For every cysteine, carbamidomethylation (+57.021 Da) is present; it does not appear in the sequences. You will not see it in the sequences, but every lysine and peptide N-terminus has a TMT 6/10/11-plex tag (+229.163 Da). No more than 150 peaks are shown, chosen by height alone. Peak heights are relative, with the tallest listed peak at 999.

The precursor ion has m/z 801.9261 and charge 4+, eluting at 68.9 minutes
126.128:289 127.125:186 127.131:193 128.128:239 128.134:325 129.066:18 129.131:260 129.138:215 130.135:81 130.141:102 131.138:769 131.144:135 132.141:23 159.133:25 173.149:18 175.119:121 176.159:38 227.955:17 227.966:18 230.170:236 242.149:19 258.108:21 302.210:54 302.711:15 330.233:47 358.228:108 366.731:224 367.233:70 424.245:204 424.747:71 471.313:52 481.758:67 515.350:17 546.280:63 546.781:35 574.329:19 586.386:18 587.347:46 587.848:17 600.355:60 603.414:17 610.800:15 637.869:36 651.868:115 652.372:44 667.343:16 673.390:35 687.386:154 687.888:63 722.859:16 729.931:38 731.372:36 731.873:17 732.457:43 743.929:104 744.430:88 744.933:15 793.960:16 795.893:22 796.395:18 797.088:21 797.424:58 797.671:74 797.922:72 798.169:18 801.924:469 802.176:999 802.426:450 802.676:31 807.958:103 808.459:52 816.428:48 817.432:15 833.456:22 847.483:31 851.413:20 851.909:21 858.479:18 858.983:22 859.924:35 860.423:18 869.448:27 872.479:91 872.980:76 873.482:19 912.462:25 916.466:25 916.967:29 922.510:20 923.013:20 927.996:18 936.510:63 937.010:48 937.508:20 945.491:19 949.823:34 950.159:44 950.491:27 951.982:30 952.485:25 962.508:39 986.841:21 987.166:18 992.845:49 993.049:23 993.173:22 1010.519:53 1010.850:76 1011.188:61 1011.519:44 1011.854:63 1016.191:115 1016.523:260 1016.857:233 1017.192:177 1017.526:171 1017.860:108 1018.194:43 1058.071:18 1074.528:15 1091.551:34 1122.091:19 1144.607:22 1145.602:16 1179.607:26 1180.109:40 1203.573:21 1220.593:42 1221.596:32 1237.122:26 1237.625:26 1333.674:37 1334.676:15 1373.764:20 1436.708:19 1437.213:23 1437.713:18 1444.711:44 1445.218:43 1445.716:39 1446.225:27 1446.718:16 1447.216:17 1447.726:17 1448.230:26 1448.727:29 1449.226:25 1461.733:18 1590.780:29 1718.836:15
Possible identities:
  QIESEKEALQEQLEEDDEAKR, probability 99%
Formula: C127[13C]12H229N32[15N]3O50 | Calculated mass: 3203.6766 Da | Precursor neutral mass: 3203.675 Da | Order taken from the database: A19-K20
Peak assignments: 126.128 reporter, 127.125 reporter, 127.131 reporter, 128.128 reporter, 128.134 reporter, 129.131 reporter, 129.138 reporter, 130.135 reporter, 130.141 reporter, 131.138 reporter, 131.144 reporter, 132.141 reporter isotope, 175.119 y1, 230.170 whole tag, 242.149 int. LQ, 258.108 int. QE, 302.210 y3(2+), 302.711 y3(2+) isotope, 330.233 a1, 358.228 b1, 366.731 y4(2+), 367.233 y4(2+) isotope, 424.245 y5(2+), 424.747 y5(2+) isotope, 471.313 b2, 481.758 y6(2+), 515.350 y2-NH3, 546.280 y7(2+), 546.781 y7(2+) isotope, 586.386 y3-NH3, 587.347 b6(2+), 587.848 b6(2+) isotope, 600.355 b3, 603.414 y3, 610.800 y8(2+), 651.868 b7(2+), 652.372 b7(2+) isotope, 667.343 y9(2+), 687.386 b4, 722.859 y10-NH3(2+), 731.372 y10(2+), 731.873 y10(2+) isotope, 732.457 y4, 743.929 b9(2+), 744.430 b9(2+) isotope, 744.933 b9(2+) 2nd isotope, 795.893 y11(2+), 796.395 y11(2+) isotope, 797.088 y16(3+), 797.424 precursor-H2O(4+), 797.671 precursor-NH3(4+), 797.922 precursor-NH3(4+) isotope, 798.169 precursor-NH3(4+) 2nd isotope, 801.924 precursor(4+), 802.176 precursor(4+) isotope, 802.426 precursor(4+) 2nd isotope, 802.676 precursor(4+) 3rd isotope, 807.958 b10(2+), 808.459 b10(2+) isotope, 816.428 b5, 817.432 b5 isotope, 847.483 y5, 851.413 y12-NH3(2+), 851.909 y12-NH3(2+) isotope, 859.924 y12(2+), 860.423 y12(2+) isotope, 872.479 b11(2+), 872.980 b11(2+) isotope, 873.482 b11(2+) 2nd isotope, 916.466 y13(2+), 916.967 y13(2+) isotope, 927.996 b12-NH3(2+), 936.510 b12(2+), 937.010 b12(2+) isotope, 937.508 b12(2+) 2nd isotope, 945.491 y6-NH3, 949.823 y20(3+), 950.159 y20(3+) isotope, 950.491 y20(3+) 2nd isotope, 951.982 y14(2+), 952.485 y14(2+) isotope, 962.508 y6, 993.049 b13(2+), 1074.528 y7-NH3, 1091.551 y7, 1122.091 b15(2+), 1179.607 b16(2+), 1180.109 b16(2+) isotope, 1203.573 y8-NH3, 1220.593 y8, 1221.596 y8 isotope, 1237.122 b17(2+), 1237.625 b17(2+) isotope, 1333.674 y9, 1334.676 y9 isotope, 1373.764 b8, 1444.711 y10-NH3, 1445.716 y10-NH3 isotope, 1446.718 y10-NH3 2nd isotope, 1447.726 y10-NH3 3rd isotope, 1461.733 y10, 1590.780 y11, 1718.836 y12

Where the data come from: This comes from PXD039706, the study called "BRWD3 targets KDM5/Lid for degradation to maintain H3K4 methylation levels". Sample origin: Drosophila melanogaster. Recorded for this sample: material: embryos; time: 18-24 h after egg laying; extract: anti-HA immunoprecipitation; mixed conditions: BRWD3-HA IP and Oregon-R control IP, 3 replicates each. Digested with trypsin. The measurements used Orbitrap Fusion as the mass spectrometer and HCD for fragmentation.